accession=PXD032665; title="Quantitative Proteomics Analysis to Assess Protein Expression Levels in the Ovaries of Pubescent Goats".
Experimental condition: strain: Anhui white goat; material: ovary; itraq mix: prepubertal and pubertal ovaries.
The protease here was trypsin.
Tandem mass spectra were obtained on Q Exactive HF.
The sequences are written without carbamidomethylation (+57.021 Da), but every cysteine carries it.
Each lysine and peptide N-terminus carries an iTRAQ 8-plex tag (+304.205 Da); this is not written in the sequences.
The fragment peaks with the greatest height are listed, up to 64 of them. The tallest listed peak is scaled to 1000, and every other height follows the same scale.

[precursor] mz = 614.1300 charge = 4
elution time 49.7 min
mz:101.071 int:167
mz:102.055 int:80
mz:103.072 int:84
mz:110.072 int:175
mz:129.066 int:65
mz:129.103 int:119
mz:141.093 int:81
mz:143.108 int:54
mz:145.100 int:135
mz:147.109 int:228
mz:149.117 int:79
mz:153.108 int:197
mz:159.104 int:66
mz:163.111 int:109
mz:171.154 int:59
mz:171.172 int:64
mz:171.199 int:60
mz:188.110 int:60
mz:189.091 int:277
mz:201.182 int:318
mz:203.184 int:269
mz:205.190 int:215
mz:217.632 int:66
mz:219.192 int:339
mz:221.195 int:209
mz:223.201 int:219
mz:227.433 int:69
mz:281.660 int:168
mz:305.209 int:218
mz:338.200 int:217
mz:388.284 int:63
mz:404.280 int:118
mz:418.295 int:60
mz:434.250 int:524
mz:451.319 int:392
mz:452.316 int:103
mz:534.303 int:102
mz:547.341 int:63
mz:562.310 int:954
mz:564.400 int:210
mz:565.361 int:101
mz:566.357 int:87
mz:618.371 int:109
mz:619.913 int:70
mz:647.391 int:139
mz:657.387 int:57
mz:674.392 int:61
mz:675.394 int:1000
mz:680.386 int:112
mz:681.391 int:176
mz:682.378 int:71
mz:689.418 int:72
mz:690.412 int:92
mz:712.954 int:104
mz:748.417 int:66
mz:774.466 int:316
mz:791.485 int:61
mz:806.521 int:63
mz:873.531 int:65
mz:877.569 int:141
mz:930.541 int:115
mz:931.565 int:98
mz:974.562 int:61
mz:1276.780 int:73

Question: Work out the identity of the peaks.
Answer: y1 +K (451.32) | y2 +L (564.40) | y4 +EL (806.52) | y5²⁺ +K (619.91) | y7²⁺ +AD (712.95) | b1 +E (434.25) | b2 +Q (562.31) | b3 +L (675.39) | b4 +V (774.47) | b5 +V (873.53) | b6 +G (930.54) | b3-H2O (657.39) | a3 (647.39) | Imm-Q (101.07) | Imm-E (102.06) | tag ion (305.21)

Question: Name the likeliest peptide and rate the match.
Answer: EQLVVGVADKELLK
ID confidence: very strong, 99%
Other possibilities: none

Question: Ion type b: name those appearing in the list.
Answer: b1, b2, b3, b4, b5 and b6.

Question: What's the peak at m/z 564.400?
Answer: Assignment for m/z 564.400: y2, i.e. the last 2 residues (LK), charge 1+.